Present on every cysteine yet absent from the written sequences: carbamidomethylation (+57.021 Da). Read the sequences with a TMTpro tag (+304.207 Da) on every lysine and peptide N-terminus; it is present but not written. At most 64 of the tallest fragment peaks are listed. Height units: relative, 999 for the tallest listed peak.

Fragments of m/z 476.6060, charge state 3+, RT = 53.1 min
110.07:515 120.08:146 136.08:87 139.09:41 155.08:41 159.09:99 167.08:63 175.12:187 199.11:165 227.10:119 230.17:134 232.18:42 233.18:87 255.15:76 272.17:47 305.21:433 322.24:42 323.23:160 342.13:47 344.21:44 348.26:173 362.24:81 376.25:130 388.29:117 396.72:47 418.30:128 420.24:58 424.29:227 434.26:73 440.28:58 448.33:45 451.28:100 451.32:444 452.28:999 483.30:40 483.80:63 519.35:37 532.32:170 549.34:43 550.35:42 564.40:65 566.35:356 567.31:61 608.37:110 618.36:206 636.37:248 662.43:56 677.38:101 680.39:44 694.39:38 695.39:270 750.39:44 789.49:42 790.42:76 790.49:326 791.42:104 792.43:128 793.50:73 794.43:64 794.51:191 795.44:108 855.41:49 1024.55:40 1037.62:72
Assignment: FPSPEDK (99%)
Molecular formula: C53[13C]14H104N10[15N]4O19 | Calculated mass: 1426.7953 Da | Error: +0.6 ppm | Matched intensity: 45% | Cleavages seen: 6 of 6 | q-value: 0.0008
Marked peaks:
120.08 → immonium F
305.21 → intact tag
342.13 → internal PED
396.72 → y4++
424.29 → a1
451.32 → y1
452.28 → b1
549.34 → b2
566.35 → y2
608.37 → a3
618.36 → b3-H2O
636.37 → b3
677.38 → y3-H2O
695.39 → y3
792.43 → y4

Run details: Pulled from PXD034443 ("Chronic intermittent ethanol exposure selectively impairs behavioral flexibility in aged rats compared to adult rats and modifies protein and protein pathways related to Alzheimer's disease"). The specimen is from Rattus norvegicus. Sample details: material: hippocampus; time: aged (70 weeks old at start); tmt mix: ethanol gavage and water gavage rats; fraction: 4. Peptides were produced with trypsin as the protease. What were the spectra measured on? Q Exactive HF.